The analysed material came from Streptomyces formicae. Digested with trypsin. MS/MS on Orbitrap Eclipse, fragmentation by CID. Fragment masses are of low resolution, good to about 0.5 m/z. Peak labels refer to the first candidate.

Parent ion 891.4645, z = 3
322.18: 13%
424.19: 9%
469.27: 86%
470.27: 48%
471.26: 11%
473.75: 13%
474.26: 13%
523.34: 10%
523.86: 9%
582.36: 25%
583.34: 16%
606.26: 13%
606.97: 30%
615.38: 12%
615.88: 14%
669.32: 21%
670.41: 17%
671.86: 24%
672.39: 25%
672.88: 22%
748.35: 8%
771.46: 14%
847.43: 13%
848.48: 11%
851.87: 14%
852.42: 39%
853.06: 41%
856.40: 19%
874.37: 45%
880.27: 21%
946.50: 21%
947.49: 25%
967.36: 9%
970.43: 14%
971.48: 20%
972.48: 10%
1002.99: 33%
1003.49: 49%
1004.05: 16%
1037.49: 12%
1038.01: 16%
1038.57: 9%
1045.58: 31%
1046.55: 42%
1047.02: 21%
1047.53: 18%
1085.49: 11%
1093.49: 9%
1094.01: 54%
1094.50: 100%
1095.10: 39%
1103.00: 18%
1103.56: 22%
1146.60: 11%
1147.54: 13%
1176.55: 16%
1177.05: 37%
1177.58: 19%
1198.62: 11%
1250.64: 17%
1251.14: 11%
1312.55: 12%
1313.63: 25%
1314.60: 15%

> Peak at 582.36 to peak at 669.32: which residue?
Gap 86.96: serine (S), residue mass 87.03.

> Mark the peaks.
| m/z | ion |
|---|---|
| 322.18 | y2 +FR |
| 469.27 | y3 +F |
| 582.36 | y4 +I |
| 669.32 | y5 +S |
| 970.43 | y8 +DDA |
| 1312.55 | y11 +DNL |
| 748.35 | b5 |
| 847.43 | b6 +V |
| 946.50 | b7 +V |
| 1045.58 | b8 +V |
| 1146.60 | b9 +T |
| 852.42 | b14^2 |
| 1002.99 | b17^2 +DDA |
| 1176.55 | b20^2 +SIF |
| 615.38 | b4-H2O |
| 671.86 | b11-H2O^2 |

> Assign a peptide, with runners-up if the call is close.
[+304.2071]-DAAADVVVTTIDNLDDASIFFR [confident, 99%]

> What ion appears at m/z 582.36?
The peak at m/z 582.36 is y4: the last 4 residues (IFFR), charge 1+.

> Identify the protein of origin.
Transcriptional regulator, TetR family (KY5_1550c, A0A291Q4V8), residues 90 to 111.